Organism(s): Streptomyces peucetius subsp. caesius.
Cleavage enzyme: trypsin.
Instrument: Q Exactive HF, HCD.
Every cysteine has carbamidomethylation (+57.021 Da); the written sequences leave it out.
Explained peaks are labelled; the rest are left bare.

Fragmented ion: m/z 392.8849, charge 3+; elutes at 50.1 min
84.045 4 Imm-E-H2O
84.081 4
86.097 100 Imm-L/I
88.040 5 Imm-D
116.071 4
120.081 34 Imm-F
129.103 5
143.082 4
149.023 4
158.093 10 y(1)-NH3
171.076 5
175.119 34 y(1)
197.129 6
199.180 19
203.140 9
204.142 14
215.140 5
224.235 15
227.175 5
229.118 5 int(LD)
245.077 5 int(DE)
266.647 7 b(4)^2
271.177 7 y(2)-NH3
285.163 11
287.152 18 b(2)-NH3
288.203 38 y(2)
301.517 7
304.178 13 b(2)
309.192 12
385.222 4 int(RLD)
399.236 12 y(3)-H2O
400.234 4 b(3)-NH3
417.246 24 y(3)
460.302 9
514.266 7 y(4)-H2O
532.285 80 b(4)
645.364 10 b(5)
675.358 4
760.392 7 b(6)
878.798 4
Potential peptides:
#1 FRLDLDELR (high, 99%)
Matched intensity: 75%; Source protein: Pyridoxal phosphate-dependent aminotransferase (OGH68_19585, A0ABY6ICJ0); Location: 160-168; Taxon: Streptomyces peucetius; Precursor neutral mass: 1175.633 Da; Order taken from the database: F1-R2, L3-D4